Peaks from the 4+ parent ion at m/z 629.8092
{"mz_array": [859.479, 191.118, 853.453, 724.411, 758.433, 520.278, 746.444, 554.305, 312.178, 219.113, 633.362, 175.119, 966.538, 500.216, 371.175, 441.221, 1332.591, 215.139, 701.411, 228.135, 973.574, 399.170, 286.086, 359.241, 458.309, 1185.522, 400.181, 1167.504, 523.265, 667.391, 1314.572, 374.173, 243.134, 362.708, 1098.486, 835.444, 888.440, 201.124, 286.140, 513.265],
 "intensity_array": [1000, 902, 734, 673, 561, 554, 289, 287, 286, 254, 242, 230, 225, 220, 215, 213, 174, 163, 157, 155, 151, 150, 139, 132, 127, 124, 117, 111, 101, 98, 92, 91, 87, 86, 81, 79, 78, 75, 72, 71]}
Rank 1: AFSVQAHPEFSDSFIEGLIEHR
Confidence: fairly high, 90%
PTMs: none
Bond coverage: 10 of 21
Protein match: Glutamine amidotransferase class-I (Pden_1396, A1B1V3)
Measured neutral mass: 2515.208 Da
Matched peaks:
| m/z | ion |
|---|---|
| 191.12 | a2 |
| 853.45 | y7 |
| 724.41 | y6 |
| 554.31 | y4 |
| 312.18 | y2 |
| 219.11 | b2 |
| 175.12 | y1 |
| 966.54 | y8 |
| 441.22 | y3 |
| 215.14 | int. IE-CO |
| 228.14 | int. VQ |
| 667.39 | y5 |
| 374.17 | int. PEF |
| 243.13 | int. IE |
| 362.71 | y6 2+ |
| 835.44 | y7-H2O |
| 888.44 | y15 2+ |
Looks chimeric with: GDINLLLPFEK [z=2] - b3 286.14, b4 400.18, b5 513.27, y4 520.28, y5 633.36, y6 746.44, y8 973.57

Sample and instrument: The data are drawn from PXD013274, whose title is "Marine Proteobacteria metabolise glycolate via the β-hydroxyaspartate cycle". Origin (species): Paracoccus denitrificans PD1222. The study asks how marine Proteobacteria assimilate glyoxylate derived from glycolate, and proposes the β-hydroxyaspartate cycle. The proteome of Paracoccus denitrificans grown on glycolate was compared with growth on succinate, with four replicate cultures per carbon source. Conditions of this sample: strain: PD1222; material: cells; time: mid-exponential phase; extract: SDS lysate, tryptic peptides (SP3). Proteins were subjected to digestion with trypsin. Recorded on Q Exactive.